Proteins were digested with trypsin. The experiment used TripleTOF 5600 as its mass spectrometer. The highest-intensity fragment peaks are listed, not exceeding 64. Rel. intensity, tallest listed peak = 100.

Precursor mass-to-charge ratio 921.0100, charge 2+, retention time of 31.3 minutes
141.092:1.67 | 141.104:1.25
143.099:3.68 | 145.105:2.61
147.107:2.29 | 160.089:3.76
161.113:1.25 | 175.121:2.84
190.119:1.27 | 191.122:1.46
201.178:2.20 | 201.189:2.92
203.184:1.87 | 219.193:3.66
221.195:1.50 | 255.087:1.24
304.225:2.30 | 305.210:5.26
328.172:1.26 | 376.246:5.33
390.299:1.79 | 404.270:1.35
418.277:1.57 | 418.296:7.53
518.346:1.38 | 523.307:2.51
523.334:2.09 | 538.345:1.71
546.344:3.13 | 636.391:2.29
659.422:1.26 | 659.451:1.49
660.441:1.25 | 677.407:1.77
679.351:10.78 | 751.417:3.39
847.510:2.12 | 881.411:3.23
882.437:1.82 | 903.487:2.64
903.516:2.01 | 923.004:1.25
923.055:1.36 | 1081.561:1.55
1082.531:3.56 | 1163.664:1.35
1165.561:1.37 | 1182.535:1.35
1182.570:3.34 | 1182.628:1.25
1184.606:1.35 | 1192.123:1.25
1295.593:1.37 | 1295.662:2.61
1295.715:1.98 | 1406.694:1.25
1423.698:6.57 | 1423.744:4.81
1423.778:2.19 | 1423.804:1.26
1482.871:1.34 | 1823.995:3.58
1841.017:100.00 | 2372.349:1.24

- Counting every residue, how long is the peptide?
  The peptide has 13 residues.

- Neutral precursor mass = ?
  Neutral mass = 2 × (m/z − 1.00728) = 1840.005 Da.

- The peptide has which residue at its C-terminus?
  That is arginine (R).

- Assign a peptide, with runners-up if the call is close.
  1. [+304.2054]-LQLTSISDNLNYR - almost certain, 99%

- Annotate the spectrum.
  {"y1": 175.121, "whole tag": 305.210, "a1": 390.299, "b1": 418.296, "b2": 546.344, "b3": 659.451, "y5": 679.351, "b5": 847.510, "y7": 881.411, "y10-NH3": 1165.561, "y10": 1182.570, "y11": 1295.662, "y12-NH3": 1406.694, "y12": 1423.698}

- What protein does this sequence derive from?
  Exosome complex exonuclease RRP44 homolog A (Ahy_B10g100357, A0A444WWE1), residues 836 to 848.

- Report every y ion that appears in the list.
  y1, y5, y7, y10, y11 and y12.

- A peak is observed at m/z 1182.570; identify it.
  m/z 1182.570 represents y10, namely the last 10 residues (TSISDNLNYR), charge 1+.

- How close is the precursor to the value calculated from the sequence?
  The calculated value is m/z 921.0071, and the resulting error is +3.1 ppm.